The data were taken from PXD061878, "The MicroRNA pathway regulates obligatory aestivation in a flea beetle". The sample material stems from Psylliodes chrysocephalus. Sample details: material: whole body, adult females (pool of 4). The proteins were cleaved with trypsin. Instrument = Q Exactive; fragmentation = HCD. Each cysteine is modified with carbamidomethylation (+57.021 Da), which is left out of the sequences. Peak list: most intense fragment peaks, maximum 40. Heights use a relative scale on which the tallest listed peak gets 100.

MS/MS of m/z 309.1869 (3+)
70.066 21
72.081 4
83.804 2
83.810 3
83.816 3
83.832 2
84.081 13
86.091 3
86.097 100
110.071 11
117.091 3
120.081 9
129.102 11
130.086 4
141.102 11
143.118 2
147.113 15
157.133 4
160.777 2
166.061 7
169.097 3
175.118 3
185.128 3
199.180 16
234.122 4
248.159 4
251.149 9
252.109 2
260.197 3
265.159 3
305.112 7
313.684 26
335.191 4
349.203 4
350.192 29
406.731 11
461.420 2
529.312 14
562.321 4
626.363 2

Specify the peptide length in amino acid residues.
The peptide has 8 residues.

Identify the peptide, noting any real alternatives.
LIHNLSTK - 0.99

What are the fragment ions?
m/z 84.081: immonium K-NH3
m/z 86.097: immonium L/I
m/z 110.071: immonium H
m/z 129.102: y1-H2O
m/z 130.086: y1-NH3
m/z 147.113: y1
m/z 199.180: a2
m/z 248.159: y2
m/z 251.149: int. IH
m/z 252.109: int. HN
m/z 335.191: y3
m/z 350.192: y6 2+
m/z 406.731: y7 2+
m/z 562.321: y5

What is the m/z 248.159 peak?
For m/z 248.159, the assignment is y2: the last 2 residues (TK), charge 1+.

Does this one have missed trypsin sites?
No, none.